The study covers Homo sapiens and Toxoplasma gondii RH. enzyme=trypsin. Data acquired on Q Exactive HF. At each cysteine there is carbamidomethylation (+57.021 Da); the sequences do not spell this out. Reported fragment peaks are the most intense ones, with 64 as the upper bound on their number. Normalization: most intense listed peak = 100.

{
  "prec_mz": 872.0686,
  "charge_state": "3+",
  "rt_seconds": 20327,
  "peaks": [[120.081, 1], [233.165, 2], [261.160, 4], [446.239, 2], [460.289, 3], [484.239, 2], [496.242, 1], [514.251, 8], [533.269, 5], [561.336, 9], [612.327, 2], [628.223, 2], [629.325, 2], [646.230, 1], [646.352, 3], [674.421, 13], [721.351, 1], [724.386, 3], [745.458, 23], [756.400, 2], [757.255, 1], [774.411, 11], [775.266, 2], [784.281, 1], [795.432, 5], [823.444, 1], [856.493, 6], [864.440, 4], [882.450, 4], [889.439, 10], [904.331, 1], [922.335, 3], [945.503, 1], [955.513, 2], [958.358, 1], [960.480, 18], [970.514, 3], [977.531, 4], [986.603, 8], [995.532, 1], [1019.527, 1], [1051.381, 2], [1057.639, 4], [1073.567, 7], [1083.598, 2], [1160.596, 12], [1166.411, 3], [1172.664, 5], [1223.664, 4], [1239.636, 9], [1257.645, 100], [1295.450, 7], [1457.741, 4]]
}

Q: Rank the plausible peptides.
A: SGEGEGEEFEDEFDALQALTTLAR - 99%

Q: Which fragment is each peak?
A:
460.289  y4
561.336  y5 +T
674.421  y6 +L
745.458  y7 +A
986.603  y9 +LQ
1057.639  y10 +A
1172.664  y11 +D
646.230  b7
775.266  b8 +E
922.335  b9 +F
1051.381  b10 +E
1166.411  b11 +D
1295.450  b12 +E
856.493  y8-NH3
628.223  b7-H2O
757.255  b8-H2O
904.331  b9-H2O
120.081  Imm-F
Likely interfering peptide: FLVPTLSDPIASLPSLADQLSSSPR (3+, m/z 871.14): b2 261.160, y4 446.239, y5 533.269, y6 646.352, y7 774.411, y8 889.439, y9 960.480, y11 1160.596, y12 1257.645